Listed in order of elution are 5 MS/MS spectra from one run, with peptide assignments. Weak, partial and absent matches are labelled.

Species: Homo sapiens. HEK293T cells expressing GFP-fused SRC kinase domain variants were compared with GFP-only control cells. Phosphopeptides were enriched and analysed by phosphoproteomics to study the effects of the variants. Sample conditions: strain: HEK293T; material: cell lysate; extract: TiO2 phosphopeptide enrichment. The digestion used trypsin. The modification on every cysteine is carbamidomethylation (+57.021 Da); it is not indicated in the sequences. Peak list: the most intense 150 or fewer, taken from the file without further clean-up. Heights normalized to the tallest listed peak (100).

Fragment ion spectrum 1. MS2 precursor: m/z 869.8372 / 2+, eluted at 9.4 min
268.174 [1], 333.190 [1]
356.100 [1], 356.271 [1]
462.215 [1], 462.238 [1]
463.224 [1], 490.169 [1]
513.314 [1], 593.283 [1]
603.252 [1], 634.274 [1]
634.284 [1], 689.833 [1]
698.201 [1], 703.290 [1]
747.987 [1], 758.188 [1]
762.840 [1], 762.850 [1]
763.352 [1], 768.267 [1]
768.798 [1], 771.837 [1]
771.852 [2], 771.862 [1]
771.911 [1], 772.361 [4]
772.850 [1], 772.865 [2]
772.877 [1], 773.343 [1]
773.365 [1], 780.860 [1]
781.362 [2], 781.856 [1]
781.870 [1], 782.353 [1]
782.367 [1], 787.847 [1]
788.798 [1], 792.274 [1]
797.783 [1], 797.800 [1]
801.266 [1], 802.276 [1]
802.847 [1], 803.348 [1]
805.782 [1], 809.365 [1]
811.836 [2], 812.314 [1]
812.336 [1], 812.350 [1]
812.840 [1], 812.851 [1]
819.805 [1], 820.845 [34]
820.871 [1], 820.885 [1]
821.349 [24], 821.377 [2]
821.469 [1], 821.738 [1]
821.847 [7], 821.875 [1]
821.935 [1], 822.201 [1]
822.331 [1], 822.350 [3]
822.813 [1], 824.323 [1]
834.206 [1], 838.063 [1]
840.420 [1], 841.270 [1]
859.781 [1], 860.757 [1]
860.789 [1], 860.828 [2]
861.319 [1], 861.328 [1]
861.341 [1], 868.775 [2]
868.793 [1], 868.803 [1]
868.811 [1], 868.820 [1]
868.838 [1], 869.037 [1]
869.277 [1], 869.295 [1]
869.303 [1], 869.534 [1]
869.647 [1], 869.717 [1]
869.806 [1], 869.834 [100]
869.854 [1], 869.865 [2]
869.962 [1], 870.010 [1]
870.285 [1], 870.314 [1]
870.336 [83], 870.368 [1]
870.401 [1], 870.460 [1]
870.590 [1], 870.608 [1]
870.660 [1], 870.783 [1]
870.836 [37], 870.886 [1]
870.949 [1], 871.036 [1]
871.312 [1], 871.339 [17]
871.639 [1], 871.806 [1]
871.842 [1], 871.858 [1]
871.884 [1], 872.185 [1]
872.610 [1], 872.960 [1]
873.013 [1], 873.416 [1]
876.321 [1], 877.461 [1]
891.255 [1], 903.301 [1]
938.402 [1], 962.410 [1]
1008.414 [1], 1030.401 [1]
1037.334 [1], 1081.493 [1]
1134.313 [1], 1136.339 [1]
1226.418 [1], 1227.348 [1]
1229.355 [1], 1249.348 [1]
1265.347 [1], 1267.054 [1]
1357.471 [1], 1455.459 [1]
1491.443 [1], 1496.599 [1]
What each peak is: 462.238 is y3 | 801.266 is y6 | 938.402 is b8 | 820.845 is prec-H3PO4++ | 860.828 is prec-H2O++ | 869.834 is prec++ | 821.349 is prec-H3PO4++ isotope | 861.328 is prec-H2O++ isotope
Suggested sequence: SMVTEEFNGS[+79.9663]DWEK
Match probability: 0.45
Other possibilities: SMVT[+79.9663]EEFNGSDWEK (0.10); S[+79.9663]MVTEEFNGSDWEK (0.05)

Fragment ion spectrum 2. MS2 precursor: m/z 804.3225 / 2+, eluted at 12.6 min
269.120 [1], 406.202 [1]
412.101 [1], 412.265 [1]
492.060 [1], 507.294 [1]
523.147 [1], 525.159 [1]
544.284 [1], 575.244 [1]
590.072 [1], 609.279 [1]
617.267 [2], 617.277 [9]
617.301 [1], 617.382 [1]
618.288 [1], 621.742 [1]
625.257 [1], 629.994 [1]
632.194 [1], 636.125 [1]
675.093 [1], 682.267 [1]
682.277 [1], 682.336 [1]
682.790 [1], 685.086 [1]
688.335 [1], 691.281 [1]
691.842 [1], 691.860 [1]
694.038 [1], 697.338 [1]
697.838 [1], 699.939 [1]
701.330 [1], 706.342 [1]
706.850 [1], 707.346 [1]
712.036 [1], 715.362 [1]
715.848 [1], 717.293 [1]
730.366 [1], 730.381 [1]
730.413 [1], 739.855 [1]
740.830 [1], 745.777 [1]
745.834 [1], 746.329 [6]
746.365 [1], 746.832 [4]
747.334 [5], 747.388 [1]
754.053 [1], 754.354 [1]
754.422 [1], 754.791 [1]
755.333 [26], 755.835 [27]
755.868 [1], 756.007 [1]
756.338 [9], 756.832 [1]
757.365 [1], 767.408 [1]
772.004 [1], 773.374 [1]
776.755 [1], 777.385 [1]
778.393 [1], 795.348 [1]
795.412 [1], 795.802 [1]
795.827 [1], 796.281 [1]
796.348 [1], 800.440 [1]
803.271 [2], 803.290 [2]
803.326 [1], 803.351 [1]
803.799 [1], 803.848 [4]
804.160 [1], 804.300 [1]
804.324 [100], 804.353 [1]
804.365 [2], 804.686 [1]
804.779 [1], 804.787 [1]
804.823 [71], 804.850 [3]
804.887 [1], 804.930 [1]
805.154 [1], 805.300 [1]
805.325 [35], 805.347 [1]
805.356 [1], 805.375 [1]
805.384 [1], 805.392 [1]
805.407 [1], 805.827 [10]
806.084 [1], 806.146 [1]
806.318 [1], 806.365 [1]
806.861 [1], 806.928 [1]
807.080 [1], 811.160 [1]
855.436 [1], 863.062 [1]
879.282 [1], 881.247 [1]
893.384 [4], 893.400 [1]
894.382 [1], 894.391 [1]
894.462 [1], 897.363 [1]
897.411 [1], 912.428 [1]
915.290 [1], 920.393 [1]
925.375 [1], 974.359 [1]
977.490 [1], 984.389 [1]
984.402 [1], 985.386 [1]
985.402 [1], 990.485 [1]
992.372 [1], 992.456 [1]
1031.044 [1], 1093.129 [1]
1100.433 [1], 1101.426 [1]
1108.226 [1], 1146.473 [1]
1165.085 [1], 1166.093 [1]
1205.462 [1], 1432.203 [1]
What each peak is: 617.277 is y5 | 730.366 is y6 | 897.363 is y7 | 544.284 is b5 | 893.384 is b8-H3PO4 | 682.277 is b12-H3PO4++ | 755.333 is prec-H3PO4++ | 795.802 is prec-NH3++ | 804.324 is prec++ | 755.835 is prec-H3PO4++ isotope | 756.338 is prec-H3PO4++ 2nd isotope | 894.382 is b8-H3PO4 isotope | 894.391 is b8-H3PO4 isotope
Suggested sequence: RKGSDS[+79.9663]S[+79.9663]IPDEEK
Match probability: 0.75
Other possibilities: RKGS[+79.9663]DSS[+79.9663]IPDEEK (0.10)
Species: Homo sapiens

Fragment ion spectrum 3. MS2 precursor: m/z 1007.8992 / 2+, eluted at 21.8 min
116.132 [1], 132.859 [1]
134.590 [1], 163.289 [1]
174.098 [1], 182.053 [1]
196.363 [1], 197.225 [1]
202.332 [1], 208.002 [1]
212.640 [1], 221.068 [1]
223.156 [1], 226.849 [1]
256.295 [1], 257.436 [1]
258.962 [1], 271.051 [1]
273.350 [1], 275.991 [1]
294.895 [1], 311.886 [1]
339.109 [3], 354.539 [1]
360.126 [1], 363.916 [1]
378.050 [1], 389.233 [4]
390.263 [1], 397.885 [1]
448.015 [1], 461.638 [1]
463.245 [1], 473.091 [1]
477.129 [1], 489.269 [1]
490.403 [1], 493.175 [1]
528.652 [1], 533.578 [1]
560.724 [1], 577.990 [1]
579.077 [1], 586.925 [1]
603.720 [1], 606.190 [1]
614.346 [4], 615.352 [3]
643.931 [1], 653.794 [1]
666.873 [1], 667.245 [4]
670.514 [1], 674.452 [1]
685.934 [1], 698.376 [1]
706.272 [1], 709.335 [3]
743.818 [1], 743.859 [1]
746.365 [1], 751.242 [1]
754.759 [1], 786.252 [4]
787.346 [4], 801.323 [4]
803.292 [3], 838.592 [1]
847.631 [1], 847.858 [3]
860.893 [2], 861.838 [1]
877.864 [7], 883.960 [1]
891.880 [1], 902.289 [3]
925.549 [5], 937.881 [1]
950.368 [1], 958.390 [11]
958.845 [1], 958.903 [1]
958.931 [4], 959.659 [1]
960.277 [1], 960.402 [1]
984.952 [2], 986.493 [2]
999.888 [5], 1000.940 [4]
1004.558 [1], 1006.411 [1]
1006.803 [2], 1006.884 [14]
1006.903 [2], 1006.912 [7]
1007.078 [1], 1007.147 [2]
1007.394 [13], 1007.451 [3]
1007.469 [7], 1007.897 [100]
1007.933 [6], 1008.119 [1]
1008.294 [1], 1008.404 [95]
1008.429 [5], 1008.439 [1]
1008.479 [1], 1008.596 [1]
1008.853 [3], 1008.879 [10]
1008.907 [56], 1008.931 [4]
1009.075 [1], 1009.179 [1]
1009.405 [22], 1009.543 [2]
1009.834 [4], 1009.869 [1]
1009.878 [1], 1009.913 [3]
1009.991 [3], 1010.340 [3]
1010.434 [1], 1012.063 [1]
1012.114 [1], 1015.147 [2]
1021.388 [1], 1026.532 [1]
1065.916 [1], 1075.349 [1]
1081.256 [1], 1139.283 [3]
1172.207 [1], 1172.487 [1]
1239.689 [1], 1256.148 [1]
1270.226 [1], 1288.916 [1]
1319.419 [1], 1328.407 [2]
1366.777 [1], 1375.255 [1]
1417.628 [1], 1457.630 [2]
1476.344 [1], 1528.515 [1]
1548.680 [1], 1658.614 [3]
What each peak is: 389.233 is y3 | 614.346 is y5 | 986.493 is y8 | 958.903 is prec-H3PO4++ | 1007.897 is prec++
Suggested sequence: YPQNS[+79.9663]DDEENEPQIEK
Match probability: 0.50
Other possibilities: Y[+79.9663]PQNSDDEENEPQIEK (0.05)

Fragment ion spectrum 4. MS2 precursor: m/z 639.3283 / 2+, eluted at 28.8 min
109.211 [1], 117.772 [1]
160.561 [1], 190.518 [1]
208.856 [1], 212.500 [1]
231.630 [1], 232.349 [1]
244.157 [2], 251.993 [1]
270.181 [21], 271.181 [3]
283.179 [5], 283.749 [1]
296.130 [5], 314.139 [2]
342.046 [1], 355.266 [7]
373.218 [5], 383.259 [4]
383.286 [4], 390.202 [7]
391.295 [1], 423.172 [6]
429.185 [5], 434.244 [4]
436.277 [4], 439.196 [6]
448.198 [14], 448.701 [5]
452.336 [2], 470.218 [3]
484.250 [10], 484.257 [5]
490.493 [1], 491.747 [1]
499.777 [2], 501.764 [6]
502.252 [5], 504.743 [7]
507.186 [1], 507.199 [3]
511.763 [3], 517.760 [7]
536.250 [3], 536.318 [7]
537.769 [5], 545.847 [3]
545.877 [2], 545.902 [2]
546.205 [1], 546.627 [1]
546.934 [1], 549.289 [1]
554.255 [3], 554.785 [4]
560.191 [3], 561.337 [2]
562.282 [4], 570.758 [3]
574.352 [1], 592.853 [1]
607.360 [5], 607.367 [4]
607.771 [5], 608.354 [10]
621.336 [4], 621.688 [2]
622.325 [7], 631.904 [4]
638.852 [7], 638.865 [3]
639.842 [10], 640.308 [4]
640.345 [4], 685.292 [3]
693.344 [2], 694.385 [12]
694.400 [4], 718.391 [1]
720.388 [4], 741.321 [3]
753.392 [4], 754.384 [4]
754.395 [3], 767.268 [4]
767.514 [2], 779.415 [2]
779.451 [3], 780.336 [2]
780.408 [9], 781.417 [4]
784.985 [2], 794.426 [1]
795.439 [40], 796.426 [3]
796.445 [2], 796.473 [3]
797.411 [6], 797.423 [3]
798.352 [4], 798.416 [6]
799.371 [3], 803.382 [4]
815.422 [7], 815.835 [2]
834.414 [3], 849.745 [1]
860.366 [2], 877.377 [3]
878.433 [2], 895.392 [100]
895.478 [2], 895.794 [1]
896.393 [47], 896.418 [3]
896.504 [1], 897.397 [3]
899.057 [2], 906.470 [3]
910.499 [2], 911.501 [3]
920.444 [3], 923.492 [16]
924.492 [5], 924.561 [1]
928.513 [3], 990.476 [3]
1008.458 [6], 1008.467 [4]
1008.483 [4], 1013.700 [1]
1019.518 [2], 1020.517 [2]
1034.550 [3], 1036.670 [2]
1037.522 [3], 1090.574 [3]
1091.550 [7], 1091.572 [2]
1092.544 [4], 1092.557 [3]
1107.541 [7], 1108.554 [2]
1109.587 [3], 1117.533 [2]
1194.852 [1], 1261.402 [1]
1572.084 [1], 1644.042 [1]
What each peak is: 741.321 is y7 | 798.352 is y8 | 895.392 is y9 | 448.198 is y9++ | 1008.483 is y10 | 504.743 is y10++ | 1107.541 is y11 | 270.181 is b3 | 383.259 is b4 | 780.336 is y8-H2O | 797.411 is y9-H3PO4 | 877.377 is y9-H2O | 439.196 is y9-H2O++ | 910.499 is y10-H3PO4 | 990.476 is y10-H2O | 271.181 is b3 isotope | 448.701 is y9++ isotope | 798.416 is y9-H3PO4 isotope | 896.393 is y9 isotope | 897.397 is y9 2nd isotope
Suggested sequence: AVVLPGGTATS[+79.9663]PK
Match probability: 0.75
Other possibilities: AVVLPGGTAT[+79.9663]SPK (0.10)
Species: Homo sapiens

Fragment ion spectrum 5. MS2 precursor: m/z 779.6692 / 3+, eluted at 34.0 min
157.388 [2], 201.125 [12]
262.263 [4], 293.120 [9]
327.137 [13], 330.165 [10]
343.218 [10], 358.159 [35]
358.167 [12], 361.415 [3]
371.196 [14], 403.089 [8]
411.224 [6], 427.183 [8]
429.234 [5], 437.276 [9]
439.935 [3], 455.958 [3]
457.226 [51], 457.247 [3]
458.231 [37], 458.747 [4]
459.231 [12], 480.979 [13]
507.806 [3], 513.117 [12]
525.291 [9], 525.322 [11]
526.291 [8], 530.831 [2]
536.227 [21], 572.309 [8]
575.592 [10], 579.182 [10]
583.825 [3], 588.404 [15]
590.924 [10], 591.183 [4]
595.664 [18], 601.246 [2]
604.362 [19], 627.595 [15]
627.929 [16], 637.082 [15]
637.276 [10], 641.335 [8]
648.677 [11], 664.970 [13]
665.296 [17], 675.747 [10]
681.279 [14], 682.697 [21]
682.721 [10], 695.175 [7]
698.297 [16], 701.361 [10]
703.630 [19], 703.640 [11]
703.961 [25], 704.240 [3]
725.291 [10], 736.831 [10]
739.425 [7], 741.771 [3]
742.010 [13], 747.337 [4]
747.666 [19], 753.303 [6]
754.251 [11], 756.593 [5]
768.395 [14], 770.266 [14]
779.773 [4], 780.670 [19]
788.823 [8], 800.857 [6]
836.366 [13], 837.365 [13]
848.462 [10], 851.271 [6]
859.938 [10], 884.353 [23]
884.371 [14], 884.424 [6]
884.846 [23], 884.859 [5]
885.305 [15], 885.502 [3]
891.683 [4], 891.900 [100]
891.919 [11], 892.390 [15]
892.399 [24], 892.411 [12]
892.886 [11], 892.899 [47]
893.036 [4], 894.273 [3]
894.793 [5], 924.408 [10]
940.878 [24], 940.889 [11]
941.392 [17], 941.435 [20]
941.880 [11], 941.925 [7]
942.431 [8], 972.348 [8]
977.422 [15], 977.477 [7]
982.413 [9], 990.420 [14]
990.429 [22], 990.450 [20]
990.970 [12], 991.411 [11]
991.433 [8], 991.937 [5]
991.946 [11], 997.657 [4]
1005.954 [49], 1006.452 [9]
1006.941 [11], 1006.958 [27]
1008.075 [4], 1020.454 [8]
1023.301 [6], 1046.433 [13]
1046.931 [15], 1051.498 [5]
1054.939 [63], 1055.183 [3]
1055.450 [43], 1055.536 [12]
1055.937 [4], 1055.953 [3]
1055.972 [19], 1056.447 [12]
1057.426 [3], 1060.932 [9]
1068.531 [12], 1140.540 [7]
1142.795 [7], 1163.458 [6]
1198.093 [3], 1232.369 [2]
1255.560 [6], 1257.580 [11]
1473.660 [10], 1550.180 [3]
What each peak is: 604.362 is y5 | 977.477 is y8 | 1140.540 is y9 | 1255.560 is y10 | 800.857 is y13++ | 884.353 is y14++ | 940.889 is y15++ | 990.420 is y16++ | 1054.939 is y17++ | 703.630 is y17+++ | 358.159 is b3 | 457.226 is b4 | 891.900 is y15-H3PO4++ | 941.435 is y16-H3PO4++ | 1005.954 is y17-H3PO4++ | 1046.433 is y17-NH3++ | 201.125 is a2 | 330.165 is a3 | 429.234 is a4 | 703.961 is y17+++ isotope | 892.399 is y15-H3PO4++ isotope | 892.899 is y15-H3PO4++ 2nd isotope | 941.392 is y15++ isotope | 1006.452 is y17-H3PO4++ isotope | 1046.931 is y17-NH3++ isotope | 1055.450 is y17++ isotope | 1055.953 is y17++ 2nd isotope
Suggested sequence: DIEVLS[+79.9663]EDTDYEEDEVTKK
Match probability: 0.85
Other possibilities: DIEVLSEDT[+79.9663]DYEEDEVTKK (0.10)
Calculated mass: 2335.9832 Da
Precursor mass error: +1.1 ppm
Intensity explained: 35%
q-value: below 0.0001
Species: Homo sapiens